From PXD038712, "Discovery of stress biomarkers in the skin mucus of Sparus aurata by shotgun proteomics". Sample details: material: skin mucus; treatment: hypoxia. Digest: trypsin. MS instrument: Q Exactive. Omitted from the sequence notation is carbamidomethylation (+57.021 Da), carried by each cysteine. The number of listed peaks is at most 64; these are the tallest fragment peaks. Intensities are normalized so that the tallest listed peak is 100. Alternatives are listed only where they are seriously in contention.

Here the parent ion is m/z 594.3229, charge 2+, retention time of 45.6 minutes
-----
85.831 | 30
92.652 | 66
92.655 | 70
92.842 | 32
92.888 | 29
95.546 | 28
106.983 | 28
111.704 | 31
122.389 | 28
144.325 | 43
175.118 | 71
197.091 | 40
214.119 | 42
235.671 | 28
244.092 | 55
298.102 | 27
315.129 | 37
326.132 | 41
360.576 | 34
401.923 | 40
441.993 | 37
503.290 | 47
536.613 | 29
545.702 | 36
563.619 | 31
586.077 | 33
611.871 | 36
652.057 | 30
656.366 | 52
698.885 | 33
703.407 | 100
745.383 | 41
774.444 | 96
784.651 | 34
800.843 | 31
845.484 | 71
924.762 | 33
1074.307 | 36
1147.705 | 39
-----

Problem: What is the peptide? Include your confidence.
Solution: VNEAASLISQR
Certainty: 99%

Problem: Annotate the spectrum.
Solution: [(175.118, "y1+"), (197.091, "b2-NH3+"), (214.119, "b2+"), (315.129, "int. NEA"), (326.132, "b3-NH3+"), (503.290, "y4+"), (703.407, "y6+"), (774.444, "y7+"), (845.484, "y8+")]

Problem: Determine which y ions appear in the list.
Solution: y1, y4, y6, y7 and y8.

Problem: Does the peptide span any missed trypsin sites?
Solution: None were missed.

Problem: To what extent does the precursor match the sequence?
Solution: The calculated m/z equals 594.3226; accordingly, the error equals +0.5 ppm.